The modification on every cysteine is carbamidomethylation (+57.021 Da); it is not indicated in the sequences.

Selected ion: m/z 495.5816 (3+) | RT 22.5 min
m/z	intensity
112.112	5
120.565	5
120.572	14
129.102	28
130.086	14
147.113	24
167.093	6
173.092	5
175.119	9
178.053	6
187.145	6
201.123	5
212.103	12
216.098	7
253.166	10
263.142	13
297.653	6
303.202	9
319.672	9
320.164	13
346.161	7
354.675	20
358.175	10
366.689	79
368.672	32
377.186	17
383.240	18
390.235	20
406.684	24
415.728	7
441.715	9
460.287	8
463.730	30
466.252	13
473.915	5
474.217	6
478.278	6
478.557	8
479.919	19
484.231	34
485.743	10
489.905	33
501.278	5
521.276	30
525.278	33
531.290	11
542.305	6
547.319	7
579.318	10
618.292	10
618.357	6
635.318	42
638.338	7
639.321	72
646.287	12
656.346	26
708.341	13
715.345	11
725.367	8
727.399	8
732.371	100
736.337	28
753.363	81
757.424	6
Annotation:
147.113 → y1
303.202 → y3
390.235 → y4
521.276 → y5
635.318 → y6
732.371 → y7
366.689 → y7^2+
525.278 → b4
263.142 → b4^2+
639.321 → b5
320.164 → b5^2+
753.363 → b6
377.186 → b6^2+
129.102 → y1-18
130.086 → y1-17
618.292 → y6-17
715.345 → y7-17
358.175 → y7-17^2+
736.337 → b6-17
368.672 → b6-17^2+
474.217 → b8-17^2+
112.112 → a1
725.367 → a6
489.905 → parent-17^3+
212.103 → internal NP
Ranking:
* [Delta:H(2)C(2)]-IRNDNNPNMSGVK (confidence 65%)
* something unlisted (confidence 35%)
Neutral mass: 1483.723 Da

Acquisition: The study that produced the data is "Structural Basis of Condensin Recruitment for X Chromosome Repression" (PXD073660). Sample organism: Caenorhabditis elegans. Recombinant proteins cross-linked with 0.5 mM BS3, cross-linked bands excised from SDS-PAGE, in-gel trypsin digest; Vanquish Neo with 50 cm µPAC Neo column, 60 min gradient; Orbitrap Ascend DDA, stepped HCD. Sample details: treatment: BS3 cross-linking; dose: 0.5 mM BS3; extract: in-gel trypsin digest of cross-linked bands. Proteins were proteolysed with trypsin. Note that the instrument was Orbitrap Ascend.